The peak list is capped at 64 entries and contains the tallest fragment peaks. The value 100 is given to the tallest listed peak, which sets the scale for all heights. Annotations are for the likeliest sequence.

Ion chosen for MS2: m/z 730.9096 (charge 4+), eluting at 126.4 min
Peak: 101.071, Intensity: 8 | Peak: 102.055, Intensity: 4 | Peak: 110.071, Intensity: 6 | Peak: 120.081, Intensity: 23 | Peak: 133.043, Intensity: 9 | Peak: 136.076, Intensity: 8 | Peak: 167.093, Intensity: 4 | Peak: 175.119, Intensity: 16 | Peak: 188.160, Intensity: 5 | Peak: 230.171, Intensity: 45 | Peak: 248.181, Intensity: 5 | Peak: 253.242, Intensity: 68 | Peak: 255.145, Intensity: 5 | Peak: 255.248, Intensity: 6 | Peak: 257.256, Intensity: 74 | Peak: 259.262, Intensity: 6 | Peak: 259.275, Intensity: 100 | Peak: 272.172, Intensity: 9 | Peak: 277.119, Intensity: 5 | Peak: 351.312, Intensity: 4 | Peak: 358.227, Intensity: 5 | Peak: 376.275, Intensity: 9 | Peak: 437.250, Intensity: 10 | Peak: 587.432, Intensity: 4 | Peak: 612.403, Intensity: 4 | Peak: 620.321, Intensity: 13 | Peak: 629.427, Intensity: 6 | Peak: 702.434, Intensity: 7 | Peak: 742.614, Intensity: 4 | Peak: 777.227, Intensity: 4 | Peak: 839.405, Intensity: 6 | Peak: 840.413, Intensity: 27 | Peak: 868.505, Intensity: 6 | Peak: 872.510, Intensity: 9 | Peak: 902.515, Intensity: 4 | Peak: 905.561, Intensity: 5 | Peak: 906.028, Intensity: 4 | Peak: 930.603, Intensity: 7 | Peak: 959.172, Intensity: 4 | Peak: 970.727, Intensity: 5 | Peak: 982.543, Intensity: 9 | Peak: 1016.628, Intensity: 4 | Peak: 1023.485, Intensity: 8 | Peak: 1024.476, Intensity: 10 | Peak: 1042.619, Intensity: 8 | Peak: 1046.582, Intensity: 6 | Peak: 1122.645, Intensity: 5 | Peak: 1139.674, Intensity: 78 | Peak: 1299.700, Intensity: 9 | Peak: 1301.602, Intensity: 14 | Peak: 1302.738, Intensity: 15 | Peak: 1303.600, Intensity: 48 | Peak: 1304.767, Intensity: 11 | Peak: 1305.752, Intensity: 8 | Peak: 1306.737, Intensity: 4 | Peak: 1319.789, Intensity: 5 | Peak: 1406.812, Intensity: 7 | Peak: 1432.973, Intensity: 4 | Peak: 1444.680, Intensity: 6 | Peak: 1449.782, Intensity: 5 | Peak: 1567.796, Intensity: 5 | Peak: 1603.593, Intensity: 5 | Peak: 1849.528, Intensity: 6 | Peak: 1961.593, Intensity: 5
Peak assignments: y1 at 175.119, y2 at 272.172, y3 at 629.427, y5 at 872.510, y7 at 1042.619, y8 at 1139.674, y9 at 1299.700, b1 at 587.432, b4 at 930.603, b7 at 1319.789, b8 at 1406.812, y2-17 at 255.145, y3-17 at 612.403, y8-17 at 1122.645, int. PGLNEK(+229.16) at 868.505, imm(Q) at 101.071, imm(E) at 102.055, imm(F) at 120.081, imm(C(cam)) at 133.043, tag ion at 230.171
Candidate: (+229.16)-K(+229.16)ITELFESSQC(+57.02)PGLNEK(+229.16)PR
Confidence: 0.99
Elemental formula: C120[13C]12H217N30[15N]3O38S
Precursor error: -0.1 ppm
Backbone bonds with an ion: 11 of 18
Protein: Caspase 2 (MGAL_10B090674, A0A8B6DQI6)
Protein's organism: Mytilus galloprovincialis
Residues whose order the peaks leave open: I2-E4, L5-E7, S9-Q10, G13-L14, N15-E16

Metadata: Species of origin: Mytilus galloprovincialis. The sample: run type: fraction series; material: gills; mixed conditions: control, solvent control (acetone) and TDCPP 10 µg/L at 7 and 28 days; extract: high pH reversed-phase peptide fraction; fraction: fraction 7. Cleaved with trypsin. MS used: LTQ Orbitrap Elite.